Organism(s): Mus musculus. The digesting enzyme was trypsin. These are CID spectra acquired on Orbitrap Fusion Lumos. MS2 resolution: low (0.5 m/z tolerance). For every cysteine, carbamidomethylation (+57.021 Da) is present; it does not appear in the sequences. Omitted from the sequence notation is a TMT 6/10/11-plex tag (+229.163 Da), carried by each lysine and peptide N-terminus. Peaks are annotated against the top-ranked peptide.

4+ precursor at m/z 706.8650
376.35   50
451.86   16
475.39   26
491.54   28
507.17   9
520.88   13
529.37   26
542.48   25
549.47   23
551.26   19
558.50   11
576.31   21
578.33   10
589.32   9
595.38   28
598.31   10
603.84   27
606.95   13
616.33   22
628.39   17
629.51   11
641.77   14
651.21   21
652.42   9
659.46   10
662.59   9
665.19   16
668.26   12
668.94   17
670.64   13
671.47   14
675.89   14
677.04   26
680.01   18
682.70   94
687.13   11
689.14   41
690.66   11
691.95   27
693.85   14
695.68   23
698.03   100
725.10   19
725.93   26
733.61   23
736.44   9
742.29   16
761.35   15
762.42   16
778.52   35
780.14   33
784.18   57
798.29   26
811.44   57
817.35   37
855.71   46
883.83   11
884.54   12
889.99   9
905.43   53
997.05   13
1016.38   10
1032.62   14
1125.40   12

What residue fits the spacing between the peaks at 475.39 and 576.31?
Observed difference: 100.92. Matching residue: threonine (T). Residue mass: 101.05.

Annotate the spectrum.
376.35 (y1 +K); 475.39 (y2 +V); 576.31 (y3 +T); 761.35 (y5 +GQ); 680.01 (y11++); 551.26 (b8++); 855.71 (b13++); 883.83 (b14++ +G); 997.05 (b16++ +PE); 1032.62 (b17++ +A); 558.50 (y9++ or y3-H2O)

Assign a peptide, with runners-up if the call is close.
HFQGTSITFSMQDGPEAGQTVK, 0.99

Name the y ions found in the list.
y1, y2, y3, y5 and y11.